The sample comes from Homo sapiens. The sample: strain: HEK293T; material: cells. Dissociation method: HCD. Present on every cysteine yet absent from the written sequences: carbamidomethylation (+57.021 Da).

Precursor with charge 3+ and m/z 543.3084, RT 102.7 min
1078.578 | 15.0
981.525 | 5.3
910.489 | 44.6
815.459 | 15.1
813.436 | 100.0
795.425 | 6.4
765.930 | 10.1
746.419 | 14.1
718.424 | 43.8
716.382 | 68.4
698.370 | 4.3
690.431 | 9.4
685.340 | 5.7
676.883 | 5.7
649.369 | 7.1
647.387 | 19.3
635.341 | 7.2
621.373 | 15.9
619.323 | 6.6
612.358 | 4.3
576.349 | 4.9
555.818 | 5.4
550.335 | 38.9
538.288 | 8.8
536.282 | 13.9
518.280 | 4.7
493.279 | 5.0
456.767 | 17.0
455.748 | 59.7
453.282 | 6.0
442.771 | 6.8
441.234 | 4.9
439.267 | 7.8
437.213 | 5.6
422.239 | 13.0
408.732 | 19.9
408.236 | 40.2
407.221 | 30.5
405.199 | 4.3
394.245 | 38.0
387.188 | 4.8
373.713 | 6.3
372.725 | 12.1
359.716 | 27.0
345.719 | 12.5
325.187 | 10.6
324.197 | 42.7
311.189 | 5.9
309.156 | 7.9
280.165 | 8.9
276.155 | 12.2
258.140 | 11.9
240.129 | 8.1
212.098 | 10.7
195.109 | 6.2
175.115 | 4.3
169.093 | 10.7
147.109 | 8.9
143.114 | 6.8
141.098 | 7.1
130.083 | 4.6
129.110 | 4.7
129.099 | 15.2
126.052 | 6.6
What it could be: {"PPNLKPAPPPTIEEK": "99%"}
Mods: none
Elemental formula: C75H122N18O22
Theoretical neutral mass: 1626.8981 Da
Intensity explained: 70%
Protein: Protein SON (SON, P18583)
Position in protein: 2078-2092
Protein's organism: Homo sapiens
Neutral mass: 1626.903 Da
Order not shown by the fragments: P2-N3, E14-K15
Assignments: 276.155 [y2+], 405.199 [y3+], 518.280 [y4+], 619.323 [y5+], 716.382 [y6+], 813.436 [y7+], 407.221 [y7++], 910.489 [y8+], 455.748 [y8++], 981.525 [y9+], 1078.578 [y10+], 765.930 [y14++], 309.156 [b3+], 422.239 [b4+], 550.335 [b5+], 647.387 [b6+], 324.197 [b6++], 718.424 [b7+], 359.716 [b7++], 456.767 [b9++], 555.818 [b11++], 612.358 [b12++], 676.883 [b13++], 387.188 [y3-H2O+], 698.370 [y6-H2O+], 795.425 [y7-H2O+], 394.245 [a4+], 690.431 [a7+], 325.187 [PNL internal], 441.234 [PTIE internal], 453.282 [PNLK internal], 538.288 [PPTIE internal], 621.373 [PNLKPA internal], 635.341 [PPPTIE internal]